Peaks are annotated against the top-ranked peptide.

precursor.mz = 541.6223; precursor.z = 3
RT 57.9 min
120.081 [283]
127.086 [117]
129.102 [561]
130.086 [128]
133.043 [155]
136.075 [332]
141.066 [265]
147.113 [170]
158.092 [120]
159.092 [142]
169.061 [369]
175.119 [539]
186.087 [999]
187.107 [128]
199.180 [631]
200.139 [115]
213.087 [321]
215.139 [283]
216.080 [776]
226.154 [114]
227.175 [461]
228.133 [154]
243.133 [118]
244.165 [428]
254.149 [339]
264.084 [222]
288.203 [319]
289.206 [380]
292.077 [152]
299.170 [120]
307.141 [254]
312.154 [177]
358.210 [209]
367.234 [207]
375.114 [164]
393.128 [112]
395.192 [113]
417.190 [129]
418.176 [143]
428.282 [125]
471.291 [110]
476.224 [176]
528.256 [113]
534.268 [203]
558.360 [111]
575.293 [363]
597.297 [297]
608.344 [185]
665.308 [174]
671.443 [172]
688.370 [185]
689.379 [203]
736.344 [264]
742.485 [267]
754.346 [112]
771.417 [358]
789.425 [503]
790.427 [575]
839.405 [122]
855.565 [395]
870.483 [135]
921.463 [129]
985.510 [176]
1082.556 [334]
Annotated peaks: 186.087 = b(2), 129.102 = y(1)-18, 244.165 = y(2), 169.061 = b(2)-17, 771.417 = y(6), 1082.556 = y(9), 136.075 = imm Y, 597.297 = y(10)-18^2+, 736.344 = b(7)-17, 358.210 = y(3), 608.344 = y(5), 312.154 = internal PDV, 985.510 = y(8), 147.113 = y(1), 870.483 = y(7), 130.086 = y(1)-17, 158.092 = a(2), 299.170 = b(3), 226.154 = y(2)-18, 528.256 = internal YHLN, 471.291 = y(4)
Candidate sequences:
1) ANLLEPDVYHLNPK, secure
Modifications: none
Calculated monoisotopic mass: 1621.8464 Da
Share of listed intensity explained: 34%
Bond coverage: 11 of 13
Species: Dreissena polymorpha

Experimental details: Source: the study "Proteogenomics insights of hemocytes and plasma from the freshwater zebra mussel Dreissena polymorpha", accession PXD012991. Sample source (organism): Dreissena polymorpha. The proteins underwent trypsin digestion. Acquired on Q Exactive.